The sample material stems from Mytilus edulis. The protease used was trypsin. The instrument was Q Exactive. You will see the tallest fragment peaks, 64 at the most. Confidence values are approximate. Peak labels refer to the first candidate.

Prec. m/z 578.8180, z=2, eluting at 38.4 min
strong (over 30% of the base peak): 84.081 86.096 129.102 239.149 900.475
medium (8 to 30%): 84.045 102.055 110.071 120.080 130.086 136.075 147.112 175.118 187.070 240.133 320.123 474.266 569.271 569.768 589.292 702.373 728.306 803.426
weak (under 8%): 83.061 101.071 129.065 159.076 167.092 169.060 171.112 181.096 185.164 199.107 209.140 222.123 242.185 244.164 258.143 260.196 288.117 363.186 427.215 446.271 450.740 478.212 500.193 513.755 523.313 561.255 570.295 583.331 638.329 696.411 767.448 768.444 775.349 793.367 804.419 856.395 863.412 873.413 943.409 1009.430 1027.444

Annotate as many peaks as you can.
175.118  y1 +R
474.266  y4 +AID
589.292  y5 +D
702.373  y6 +L
803.426  y7 +T
900.475  y8 +P
450.740  y8++
239.149  b2-H2O
240.133  b2-NH3
101.071  a1
427.215  int(PTLD)
84.045  imm(Q-NH3)
84.081  imm(K-NH3)
86.096  imm(L/I)

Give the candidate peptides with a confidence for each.
QKPTLDAIDR
Estimated probability: 0.99
Other candidates: -

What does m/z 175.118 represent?
The signal at m/z 175.118 corresponds to y1, namely the last residue (R), charge 1+.

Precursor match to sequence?
That is an error of -2.9 ppm, since the calculated m/z is 578.8197.